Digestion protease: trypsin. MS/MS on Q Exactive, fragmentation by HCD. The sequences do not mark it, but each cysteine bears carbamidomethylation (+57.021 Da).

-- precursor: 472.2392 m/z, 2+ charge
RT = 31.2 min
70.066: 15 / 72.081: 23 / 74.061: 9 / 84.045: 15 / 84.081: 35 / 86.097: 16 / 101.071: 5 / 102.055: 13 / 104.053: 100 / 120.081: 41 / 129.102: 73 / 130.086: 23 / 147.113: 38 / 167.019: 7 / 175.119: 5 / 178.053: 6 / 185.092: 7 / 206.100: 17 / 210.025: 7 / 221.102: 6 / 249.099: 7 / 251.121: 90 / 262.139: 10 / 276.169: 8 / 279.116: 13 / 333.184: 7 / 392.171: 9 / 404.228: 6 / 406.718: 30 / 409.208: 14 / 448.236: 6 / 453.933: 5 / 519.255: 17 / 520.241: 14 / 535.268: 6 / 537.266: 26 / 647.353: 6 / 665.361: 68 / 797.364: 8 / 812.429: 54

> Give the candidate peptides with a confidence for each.
MFKQFN[+0.9840]K, very strong

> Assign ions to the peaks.
84.045 → Q-NH3 immonium
84.081 → K-NH3 immonium
101.071 → Q immonium
104.053 → M immonium
120.081 → F immonium
129.102 → y1-H2O
130.086 → y1-NH3
147.113 → y1
251.121 → a2
262.139 → y2
276.169 → internal FK
279.116 → b2
333.184 → y5^2+
404.228 → internal FKQ
406.718 → y6^2+
409.208 → y3
519.255 → y4-H2O
520.241 → y4-NH3
535.268 → b4
537.266 → y4
665.361 → y5
797.364 → b6
812.429 → y6

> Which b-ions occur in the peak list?
b2, b4 and b6.

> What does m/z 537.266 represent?
The peak at m/z 537.266 belongs to y4, i.e. the last 4 residues (QFNK), charge 1+.